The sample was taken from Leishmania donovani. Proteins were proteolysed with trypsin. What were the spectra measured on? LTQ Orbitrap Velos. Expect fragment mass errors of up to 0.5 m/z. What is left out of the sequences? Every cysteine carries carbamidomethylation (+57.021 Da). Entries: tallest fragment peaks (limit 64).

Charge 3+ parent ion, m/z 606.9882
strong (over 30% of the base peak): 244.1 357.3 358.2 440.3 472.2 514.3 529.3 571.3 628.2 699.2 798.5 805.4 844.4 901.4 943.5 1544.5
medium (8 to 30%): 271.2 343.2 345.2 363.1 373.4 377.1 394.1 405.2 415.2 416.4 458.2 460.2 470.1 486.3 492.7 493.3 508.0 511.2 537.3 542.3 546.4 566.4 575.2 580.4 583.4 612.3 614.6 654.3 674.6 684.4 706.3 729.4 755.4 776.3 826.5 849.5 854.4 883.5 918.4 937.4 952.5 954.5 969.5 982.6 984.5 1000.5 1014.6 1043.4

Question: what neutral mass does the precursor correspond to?
It is 1817.943 Da, since (m/z − 1.00728) × 3 gives that value.

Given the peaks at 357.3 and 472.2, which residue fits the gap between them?
For a gap of 114.9, the match is aspartate (D), with residue mass 115.0.

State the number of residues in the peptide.
Length: 19 residues.

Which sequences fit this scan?
GSPQHGAAVIGDTVGDPLK
How sure: near certain

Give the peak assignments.
529.3 -> y5, 901.4 -> y9, 628.2 -> y13 2+ or y6, 805.4 -> b9, 472.2 -> y4, 357.3 -> y3, 844.4 -> y8, 1014.6 -> y10, 674.6 -> b15 2+, 918.4 -> b10, 729.4 -> y7, 511.2 -> y5-H2O, 394.1 -> b9-H2O 2+, 508.0 -> y10 2+, 706.3 -> b8, 460.2 -> b10 2+